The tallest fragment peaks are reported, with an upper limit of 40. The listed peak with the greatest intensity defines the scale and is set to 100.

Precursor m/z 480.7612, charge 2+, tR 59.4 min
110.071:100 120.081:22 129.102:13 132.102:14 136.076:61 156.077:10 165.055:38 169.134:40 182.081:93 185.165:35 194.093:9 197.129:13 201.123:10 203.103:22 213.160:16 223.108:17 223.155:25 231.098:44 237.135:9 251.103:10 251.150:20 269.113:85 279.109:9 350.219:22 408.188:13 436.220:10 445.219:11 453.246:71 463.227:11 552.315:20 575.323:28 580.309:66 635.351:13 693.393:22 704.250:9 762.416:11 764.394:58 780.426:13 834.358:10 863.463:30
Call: PVEEAIRF
P(correct): 0.90
Lower-ranked matches: none in contention
PTMs: none | Matched intensity: 16% | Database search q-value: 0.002 | Organism: Homo sapiens | Neutral mass: 959.508 Da
Annotation: y6 764.394, a2 169.134, y7 863.463, F immonium 120.081, b2 197.129, y5 635.351

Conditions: Species: Homo sapiens. Conditions of this sample: extract: HLA-I bound peptides (immunoprecipitation). Prep note: protease digestion skipped. Setup: Orbitrap Fusion Lumos, HCD.